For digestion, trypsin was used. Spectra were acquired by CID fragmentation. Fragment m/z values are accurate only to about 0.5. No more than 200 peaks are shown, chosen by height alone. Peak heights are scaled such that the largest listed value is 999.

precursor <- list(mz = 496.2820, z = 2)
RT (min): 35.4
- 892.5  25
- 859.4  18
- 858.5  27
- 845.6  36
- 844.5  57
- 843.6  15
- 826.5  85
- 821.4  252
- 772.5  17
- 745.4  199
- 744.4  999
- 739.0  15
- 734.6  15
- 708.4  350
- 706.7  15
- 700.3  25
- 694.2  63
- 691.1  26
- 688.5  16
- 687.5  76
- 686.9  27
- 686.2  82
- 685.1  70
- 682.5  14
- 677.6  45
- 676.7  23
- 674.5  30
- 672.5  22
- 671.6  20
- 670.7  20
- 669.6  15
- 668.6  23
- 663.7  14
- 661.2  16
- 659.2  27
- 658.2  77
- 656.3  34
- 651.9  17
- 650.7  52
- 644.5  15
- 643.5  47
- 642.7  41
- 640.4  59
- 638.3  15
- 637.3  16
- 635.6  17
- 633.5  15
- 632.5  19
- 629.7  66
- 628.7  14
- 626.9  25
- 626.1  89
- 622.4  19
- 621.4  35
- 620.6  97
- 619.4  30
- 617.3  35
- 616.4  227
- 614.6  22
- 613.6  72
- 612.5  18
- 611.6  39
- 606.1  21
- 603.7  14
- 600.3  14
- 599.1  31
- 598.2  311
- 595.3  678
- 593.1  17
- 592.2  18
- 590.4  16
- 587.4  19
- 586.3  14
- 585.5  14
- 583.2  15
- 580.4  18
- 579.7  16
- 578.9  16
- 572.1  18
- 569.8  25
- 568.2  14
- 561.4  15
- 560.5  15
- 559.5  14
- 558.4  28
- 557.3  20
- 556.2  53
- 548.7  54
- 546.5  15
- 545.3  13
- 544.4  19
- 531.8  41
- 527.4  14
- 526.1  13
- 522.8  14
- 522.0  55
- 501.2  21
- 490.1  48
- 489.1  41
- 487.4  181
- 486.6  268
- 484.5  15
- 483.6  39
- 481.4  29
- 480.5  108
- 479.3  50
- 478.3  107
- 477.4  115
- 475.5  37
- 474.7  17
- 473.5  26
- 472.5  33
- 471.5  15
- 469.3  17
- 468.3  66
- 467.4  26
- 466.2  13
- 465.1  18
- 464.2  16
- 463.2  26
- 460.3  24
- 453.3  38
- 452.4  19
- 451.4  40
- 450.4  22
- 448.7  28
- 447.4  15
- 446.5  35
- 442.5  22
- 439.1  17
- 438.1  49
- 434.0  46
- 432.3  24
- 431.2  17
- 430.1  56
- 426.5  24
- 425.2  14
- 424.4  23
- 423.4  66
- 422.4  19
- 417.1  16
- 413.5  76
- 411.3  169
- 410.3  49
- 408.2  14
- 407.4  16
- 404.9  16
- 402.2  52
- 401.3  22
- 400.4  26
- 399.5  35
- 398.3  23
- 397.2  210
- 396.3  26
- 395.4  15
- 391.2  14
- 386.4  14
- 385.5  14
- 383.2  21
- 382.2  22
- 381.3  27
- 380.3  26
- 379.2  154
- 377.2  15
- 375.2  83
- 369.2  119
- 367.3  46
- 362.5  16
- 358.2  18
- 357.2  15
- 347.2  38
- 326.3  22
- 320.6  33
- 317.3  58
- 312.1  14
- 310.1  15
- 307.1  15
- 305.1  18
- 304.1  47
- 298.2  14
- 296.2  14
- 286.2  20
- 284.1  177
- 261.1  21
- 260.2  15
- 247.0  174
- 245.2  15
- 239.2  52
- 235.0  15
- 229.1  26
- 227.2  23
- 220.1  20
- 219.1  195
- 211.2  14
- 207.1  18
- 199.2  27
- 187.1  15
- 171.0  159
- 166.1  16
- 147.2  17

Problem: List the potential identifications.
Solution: {"VALITDGRF": 0.99}

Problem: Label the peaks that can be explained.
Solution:
171.0  b(2)
284.1  b(3)
369.2  a(4)
379.2  y(3)
380.3  y(3) 13C
397.2  b(4)
398.3  b(4) 13C
411.3  y(7)^2
595.3  y(5)
708.4  y(6)
821.4  y(7)
826.5  b(8)
892.5  y(8)

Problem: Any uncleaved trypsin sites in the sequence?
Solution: Missed sites: 1, after R8.

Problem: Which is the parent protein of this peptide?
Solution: Dihydroxy-acid dehydratase (ilvD, P51785), residues 464 to 472.

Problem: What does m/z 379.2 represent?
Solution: Peak at m/z 379.2, assigned y(3): the last 3 residues (GRF), charge 1+.